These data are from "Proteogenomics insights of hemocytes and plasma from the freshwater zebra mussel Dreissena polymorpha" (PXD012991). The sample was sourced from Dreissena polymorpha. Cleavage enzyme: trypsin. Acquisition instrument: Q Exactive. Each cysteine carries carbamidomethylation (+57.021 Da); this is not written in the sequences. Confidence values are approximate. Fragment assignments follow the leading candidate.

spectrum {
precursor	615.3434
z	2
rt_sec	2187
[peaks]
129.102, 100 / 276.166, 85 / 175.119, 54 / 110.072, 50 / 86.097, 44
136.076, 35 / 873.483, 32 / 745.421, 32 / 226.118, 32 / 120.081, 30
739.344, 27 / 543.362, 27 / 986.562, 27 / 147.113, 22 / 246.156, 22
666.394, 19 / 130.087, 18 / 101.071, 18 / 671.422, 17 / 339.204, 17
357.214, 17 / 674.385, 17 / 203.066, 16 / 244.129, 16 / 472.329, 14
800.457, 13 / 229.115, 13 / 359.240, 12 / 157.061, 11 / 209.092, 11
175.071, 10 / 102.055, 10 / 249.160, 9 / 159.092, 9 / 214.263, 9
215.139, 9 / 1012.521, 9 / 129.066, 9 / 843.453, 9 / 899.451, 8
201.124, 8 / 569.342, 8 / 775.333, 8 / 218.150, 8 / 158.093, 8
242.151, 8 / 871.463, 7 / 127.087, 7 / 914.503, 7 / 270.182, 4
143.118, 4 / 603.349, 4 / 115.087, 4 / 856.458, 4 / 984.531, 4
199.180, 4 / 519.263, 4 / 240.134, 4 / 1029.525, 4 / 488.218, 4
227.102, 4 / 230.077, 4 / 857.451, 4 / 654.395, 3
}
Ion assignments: y1 (175.12), y2 (276.17), y5 (603.35), y6 (674.39), y7 (745.42), y8 (873.48), y9 (986.56), b2 (244.13), b3 (357.21), y1-NH3 (158.09), y8-NH3 (856.46), b2-H2O (226.12), b2-NH3 (227.10), b3-H2O (339.20), int(AAV) (242.15), imm(L/I) (86.10), imm(Q) (101.07)
Match: DKLQAAVIDTR
Probability correct: 99%
Mods: none; Elemental formula: C52H92N16O18; Theoretical neutral mass: 1228.6776 Da; Matched intensity: 39%; Bond coverage: 7 of 10; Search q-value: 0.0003; From protein: Uncharacterized protein (DPMN_159702, A0A9D4ENS5); Protein positions: 136-146; Organism: Dreissena polymorpha